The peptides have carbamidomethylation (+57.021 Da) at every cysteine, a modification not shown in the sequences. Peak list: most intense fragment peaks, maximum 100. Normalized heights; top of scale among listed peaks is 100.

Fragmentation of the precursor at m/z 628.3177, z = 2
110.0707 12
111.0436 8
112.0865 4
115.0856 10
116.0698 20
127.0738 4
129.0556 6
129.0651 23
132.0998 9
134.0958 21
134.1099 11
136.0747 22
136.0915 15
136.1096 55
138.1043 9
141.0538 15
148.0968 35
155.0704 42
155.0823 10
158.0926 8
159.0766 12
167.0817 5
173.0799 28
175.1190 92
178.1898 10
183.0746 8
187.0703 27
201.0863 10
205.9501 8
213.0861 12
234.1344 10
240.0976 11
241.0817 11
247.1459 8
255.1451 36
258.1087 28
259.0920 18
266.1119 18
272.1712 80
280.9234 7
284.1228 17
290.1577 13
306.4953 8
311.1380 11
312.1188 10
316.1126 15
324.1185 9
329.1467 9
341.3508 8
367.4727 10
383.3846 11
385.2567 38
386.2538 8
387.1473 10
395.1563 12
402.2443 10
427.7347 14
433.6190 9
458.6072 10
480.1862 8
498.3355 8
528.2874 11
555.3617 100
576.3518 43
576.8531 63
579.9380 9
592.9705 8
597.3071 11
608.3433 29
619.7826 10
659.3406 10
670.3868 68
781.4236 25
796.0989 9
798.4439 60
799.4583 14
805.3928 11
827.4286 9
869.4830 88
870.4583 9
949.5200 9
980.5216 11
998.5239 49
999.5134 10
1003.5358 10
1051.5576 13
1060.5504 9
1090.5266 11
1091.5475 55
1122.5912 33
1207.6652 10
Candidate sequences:
1) AGEEAQDGLLPR - 0.99
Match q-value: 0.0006
Source protein: non-specific serine/threonine protein kinase (Lmtk3, A0A3B2WCD2)
Location: 1252-1263
Species: Mus musculus
Observed mass: 1254.621 Da
Peak labels: 112.09: immonium R-NH3 | 129.07: b2 | 158.09: y1-NH3 | 159.08: internal GE-CO | 175.12: y1 | 183.07: internal EA-H2O | 187.07: internal GE | 201.09: internal EA | 240.10: b3-H2O | 241.08: internal EE-H2O | 255.15: y2-NH3 | 258.11: b3 | 259.09: internal EE | 272.17: y2 | 316.11: internal GEE | 329.15: internal EAQ | 385.26: y3 | 387.15: b4 | 498.34: y4 | 555.36: y5 | 670.39: y6 | 781.42: y7-NH3 | 798.44: y7 | 869.48: y8 | 980.52: y9-H2O | 998.52: y9

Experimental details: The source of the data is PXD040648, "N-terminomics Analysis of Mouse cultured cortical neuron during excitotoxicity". The sample was obtained from Mus musculus. Experimental condition: strain: C57BL/6; material: primary cortical neurons (embryonic, 7 days in vitro); medium: neurobasal medium with B27; extract: N-terminal peptide enrichment (TAILS); fraction: fraction 1. The enzyme used for digestion was trypsin. Mass spectrometer: LTQ Orbitrap. Fragmentation method: HCD.